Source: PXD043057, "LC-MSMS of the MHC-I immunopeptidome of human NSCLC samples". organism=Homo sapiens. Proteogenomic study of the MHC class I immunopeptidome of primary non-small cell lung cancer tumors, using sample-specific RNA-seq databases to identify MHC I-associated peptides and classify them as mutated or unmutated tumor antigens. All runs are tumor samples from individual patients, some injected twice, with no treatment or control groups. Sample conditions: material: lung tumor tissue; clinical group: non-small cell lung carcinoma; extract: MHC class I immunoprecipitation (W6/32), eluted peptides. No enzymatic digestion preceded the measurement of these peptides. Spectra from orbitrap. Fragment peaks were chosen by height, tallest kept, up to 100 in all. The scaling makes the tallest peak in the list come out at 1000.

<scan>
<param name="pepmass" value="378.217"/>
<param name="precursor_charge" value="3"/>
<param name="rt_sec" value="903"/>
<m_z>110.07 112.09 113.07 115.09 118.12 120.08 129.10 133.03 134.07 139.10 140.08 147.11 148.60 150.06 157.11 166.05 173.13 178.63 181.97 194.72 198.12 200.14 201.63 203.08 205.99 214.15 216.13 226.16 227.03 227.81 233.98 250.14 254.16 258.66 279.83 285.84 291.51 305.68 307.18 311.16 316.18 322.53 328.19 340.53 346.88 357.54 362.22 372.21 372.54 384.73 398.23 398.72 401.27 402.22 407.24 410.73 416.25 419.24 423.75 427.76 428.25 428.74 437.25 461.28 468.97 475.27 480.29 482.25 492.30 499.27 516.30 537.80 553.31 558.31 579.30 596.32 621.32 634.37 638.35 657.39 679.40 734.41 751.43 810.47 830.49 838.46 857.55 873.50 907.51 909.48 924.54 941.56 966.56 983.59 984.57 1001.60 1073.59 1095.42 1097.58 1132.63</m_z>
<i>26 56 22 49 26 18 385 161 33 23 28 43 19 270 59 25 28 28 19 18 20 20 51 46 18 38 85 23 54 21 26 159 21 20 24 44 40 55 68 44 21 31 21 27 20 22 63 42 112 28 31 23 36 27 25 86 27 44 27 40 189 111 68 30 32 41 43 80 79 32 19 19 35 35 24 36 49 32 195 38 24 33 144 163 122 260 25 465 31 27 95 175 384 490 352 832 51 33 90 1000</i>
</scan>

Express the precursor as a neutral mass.
1131.629 Da. Working: subtract the proton mass 1.00728 from the m/z, then multiply by 3.

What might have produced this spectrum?
RRADRISKM
Reliability: 99%
Alternative assignments: none in contention

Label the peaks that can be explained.
150.06 (y(1)), 634.37 (y(5)), 157.11 (b(2)²⁺), 499.27 (b(4)), 250.14 (b(4)²⁺), 328.19 (b(5)²⁺), 384.73 (b(6)²⁺), 428.25 (b(7)²⁺), 983.59 (b(8)), 492.30 (b(8)²⁺), 148.60 (b(2)-NH3²⁺), 482.25 (b(4)-NH3), 638.35 (b(5)-NH3), 751.43 (b(6)-NH3), 838.46 (b(7)-NH3), 419.24 (b(7)-H2O²⁺), 966.56 (b(8)-NH3), 372.21 (precursor-H2O³⁺), 372.54 (precursor-NH3³⁺), 1132.63 (precursor), 112.09 (imm R-NH3)

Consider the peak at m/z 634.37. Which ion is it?
Identity of m/z 634.37: y(5) - the last 5 residues (RISKM), charge 1+.

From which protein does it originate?
Dedicator of cytokinesis protein 10 (DOCK10, Q96BY6), residues 602 to 610.

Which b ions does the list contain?
b2, b4, b5, b6, b7 and b8.